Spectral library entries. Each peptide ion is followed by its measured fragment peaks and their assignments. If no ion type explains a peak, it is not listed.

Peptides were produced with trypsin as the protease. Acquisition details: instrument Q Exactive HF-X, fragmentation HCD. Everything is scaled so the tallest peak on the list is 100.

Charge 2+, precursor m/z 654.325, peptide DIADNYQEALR
> 136.08; 2 <Imm-Y>
> 159.08; 1 <int(AD-CO)>
> 175.12; 10 <y1>
> 185.13; 2 <int(IA)>
> 187.07; 3 <int(AD)>
> 201.13; 100 <a2>
> 229.12; 37 <b2>
> 230.08; 2 <int(DN)>
> 250.12; 1 <int(NY-CO)>
> 278.12; 1 <int(NY)>
> 288.21; 5 <y2>
> 300.16; 6 <b3>
> 301.12; 4 <int(ADN)>
> 359.24; 9 <y3>
> 393.14; 1 <int(DNY)>
> 415.19; 2 <b4>
> 464.18; 1 <int(ADNY)>
> 488.29; 12 <y4>
> 512.20; 1 <b5-NH3>
> 598.34; 2 <y5-H2O>
> 599.33; 3 <y5-NH3>
> 616.35; 19 <y5>
> 692.30; 1 <b6>
> 779.42; 14 <y6>
> 876.43; 2 <y7-NH3>
> 893.46; 17 <y7>
> 991.46; 3 <y8-NH3>
> 1008.49; 23 <y8>
> 1062.50; 4 <y9-NH3>
> 1079.53; 42 <y9>
Confidence: high

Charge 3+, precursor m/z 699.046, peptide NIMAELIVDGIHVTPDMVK
> 104.05; 5 <Imm-M>
> 129.10; 2 <y1-H2O>
> 130.09; 3 <y1-NH3>
> 147.11; 5 <y1>
> 200.14; 57 <a2>
> 228.14; 21 <b2>
> 314.17; 5 <int(AEL)>
> 359.18; 4 <b3>
> 377.22; 2 <y3>
> 463.75; 2 <y8++>
> 548.80; 3 <y10++>
> 589.31; 9 <y5>
> 606.31; 3 <y11++>
> 654.33; 100 <b6-H2O>
> 655.85; 4 <y12++>
> 672.35; 4 <b6>
> 690.36; 7 <y6>
> 712.39; 4 <y13++>
> 768.94; 5 <y14++>
> 789.43; 3 <y7>
> 833.47; 4 <y15++>
> 866.49; 88 <b8-H2O>
> 868.98; 7 <y16++>
> 926.49; 8 <y8>
> 934.50; 8 <y17++>
> 1096.60; 49 <y10>
> 1211.63; 6 <y11>
> 1310.69; 8 <y12>
Confidence: high

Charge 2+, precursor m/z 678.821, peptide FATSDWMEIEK
> 102.06; 4 <Imm-E>
> 120.08; 100 <Imm-F>
> 129.10; 17 <y1-H2O>
> 130.09; 8 <y1-NH3>
> 147.11; 21 <y1>
> 159.09; 5 <Imm-W>
> 191.12; 65 <a2>
> 219.12; 51 <b2>
> 258.15; 8 <y2-H2O>
> 276.16; 10 <y2>
> 320.16; 9 <b3>
> 389.24; 13 <y3>
> 518.29; 10 <y4>
> 596.28; 7 <y10-H2O++>
> 649.34; 15 <y5>
> 669.82; 4 <parent-H2O++>
> 835.41; 19 <y6>
> 950.44; 18 <y7>
> 1037.47; 22 <y8>
> 1138.52; 32 <y9>
> 1209.56; 9 <y10>
Confidence: high